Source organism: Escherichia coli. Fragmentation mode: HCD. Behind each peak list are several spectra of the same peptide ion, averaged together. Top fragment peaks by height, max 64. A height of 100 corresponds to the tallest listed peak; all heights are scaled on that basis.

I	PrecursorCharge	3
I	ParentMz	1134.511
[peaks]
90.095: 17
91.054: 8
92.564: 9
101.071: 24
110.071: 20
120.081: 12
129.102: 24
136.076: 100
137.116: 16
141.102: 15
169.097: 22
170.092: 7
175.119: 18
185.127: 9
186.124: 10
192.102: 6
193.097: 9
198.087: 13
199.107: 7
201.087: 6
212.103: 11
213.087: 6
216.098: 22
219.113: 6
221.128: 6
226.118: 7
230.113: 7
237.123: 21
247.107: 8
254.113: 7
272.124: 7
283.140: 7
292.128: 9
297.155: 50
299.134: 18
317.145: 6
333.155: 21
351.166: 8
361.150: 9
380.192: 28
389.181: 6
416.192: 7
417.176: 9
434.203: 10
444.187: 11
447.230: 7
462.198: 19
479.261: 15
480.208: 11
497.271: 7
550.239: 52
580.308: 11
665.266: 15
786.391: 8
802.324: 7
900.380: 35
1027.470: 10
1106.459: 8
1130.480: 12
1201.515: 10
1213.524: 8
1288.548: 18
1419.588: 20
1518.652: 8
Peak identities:
- 175.119: y1
- 447.230: y4
- 550.239: y5
- 665.266: y6
- 802.324: y7
- 1027.470: y9
- 1130.480: y10
- 1201.515: y11
- 1288.548: y12
- 1419.588: y13
- 1518.652: y14
- 1106.459: y20(2+)
- 1213.524: y22(2+)
- 216.098: b3
- 480.208: b5
- 198.087: b3-18
- 361.150: b4-18
- 462.198: b5-18
- 141.102: internal-PA-28
- 169.097: internal-PA
- 199.107: internal-TP
- 212.103: internal-QT-18
- 230.113: internal-QT
- 292.128: internal-YQ
- 297.155: internal-PAQ
- 389.181: internal-VMSA
- 497.271: internal-PAQTV
- 101.071: immonium Q
- 110.071: immonium H
- 136.076: immonium Y
Top hit: GGTYTPAQTVTLGDETYQVMSACKPHDCGSQR (prob. 0.90)
Intensity explained: 58%
Protein match: Inhibitor of vertebrate lysozyme (ivy, P0AD59)
Position in protein: 63-94
Order not fixed by the main ion series: G1-T3, Y4-T5, P6-V10, T11-L12, G13-Q18, K24-P25, G29-Q31